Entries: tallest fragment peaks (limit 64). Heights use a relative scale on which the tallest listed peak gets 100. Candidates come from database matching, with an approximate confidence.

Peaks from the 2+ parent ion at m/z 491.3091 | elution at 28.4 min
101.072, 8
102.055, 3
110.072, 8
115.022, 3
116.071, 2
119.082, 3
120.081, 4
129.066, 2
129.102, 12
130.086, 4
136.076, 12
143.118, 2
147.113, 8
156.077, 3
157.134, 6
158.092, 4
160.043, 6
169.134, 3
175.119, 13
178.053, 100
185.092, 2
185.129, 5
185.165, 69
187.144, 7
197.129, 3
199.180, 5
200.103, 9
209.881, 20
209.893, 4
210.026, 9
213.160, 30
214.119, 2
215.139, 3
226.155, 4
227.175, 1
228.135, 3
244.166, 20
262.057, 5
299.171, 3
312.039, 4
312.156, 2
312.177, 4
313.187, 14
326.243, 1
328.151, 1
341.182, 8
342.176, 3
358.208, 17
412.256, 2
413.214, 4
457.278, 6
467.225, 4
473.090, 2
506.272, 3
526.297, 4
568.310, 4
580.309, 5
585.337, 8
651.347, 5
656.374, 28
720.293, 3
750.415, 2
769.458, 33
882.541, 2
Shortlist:
* VIIAQVNPK: almost certain
Calculated mass: 980.6019 Da
Matched intensity: 55%
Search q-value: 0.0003
Precursor neutral mass: 980.604 Da
Order not shown by the fragments: none
Explained peaks:
a2 185.165
y7 769.458
b2 213.160
y6 656.374
y2 244.166
y3 358.208
int IAQ 313.187
y1-H2O 129.102
int AQ 200.103
Q immonium 101.072
y5 585.337
y3-NH3 341.182
y1 147.113
y4 457.278
int IA-CO 157.134
int IA 185.129
int II-CO 199.180
y2-H2O 226.155
y5-NH3 568.310
y1-NH3 130.086
int AQVN 413.214
int AQV 299.171
int QVN 342.176
int QV 228.135
y8 882.541
int IAQV 412.256
int VN 214.119
b3 326.243
int II 227.175

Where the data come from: Material from Macrostomum lignano was analysed. The sample: strain: DV1; material: tail tissue; extract: deglycosylated. Digested with trypsin. MS2 spectra: HCD, acquired on Q Exactive.